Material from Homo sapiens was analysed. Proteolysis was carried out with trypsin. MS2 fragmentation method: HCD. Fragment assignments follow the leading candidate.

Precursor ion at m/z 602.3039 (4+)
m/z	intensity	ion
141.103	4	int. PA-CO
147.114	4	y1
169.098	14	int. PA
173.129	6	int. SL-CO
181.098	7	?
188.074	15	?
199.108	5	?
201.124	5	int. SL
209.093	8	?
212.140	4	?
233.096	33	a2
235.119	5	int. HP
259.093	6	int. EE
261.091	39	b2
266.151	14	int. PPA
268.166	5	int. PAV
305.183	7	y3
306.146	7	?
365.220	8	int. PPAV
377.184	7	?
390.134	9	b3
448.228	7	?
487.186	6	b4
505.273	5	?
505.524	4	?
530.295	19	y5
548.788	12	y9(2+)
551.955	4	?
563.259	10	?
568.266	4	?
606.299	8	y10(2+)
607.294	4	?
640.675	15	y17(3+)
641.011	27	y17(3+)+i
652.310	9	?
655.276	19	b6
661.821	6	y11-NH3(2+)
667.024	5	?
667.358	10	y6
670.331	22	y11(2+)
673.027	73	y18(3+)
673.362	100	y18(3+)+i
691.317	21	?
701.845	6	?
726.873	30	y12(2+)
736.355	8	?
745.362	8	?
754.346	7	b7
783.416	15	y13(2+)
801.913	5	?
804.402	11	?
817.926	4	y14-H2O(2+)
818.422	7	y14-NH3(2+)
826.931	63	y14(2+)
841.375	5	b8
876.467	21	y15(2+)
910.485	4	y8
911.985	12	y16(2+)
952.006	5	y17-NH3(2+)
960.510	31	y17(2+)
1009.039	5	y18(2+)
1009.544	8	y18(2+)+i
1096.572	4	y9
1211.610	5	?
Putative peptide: MEEPPAVSLLQDWSRHPQGTK
Estimated confidence: 0.99
Precursor error: +2.8 ppm
Bond coverage: 16 of 20
Protein: Spindlin interactor and repressor of chromatin-binding protein (SPINDOC, Q9BUA3)
Location: 330-350
Measured neutral mass: 2405.186 Da
Order not shown by the fragments: M1-E2, S14-R15, P17-Q18, G19-T20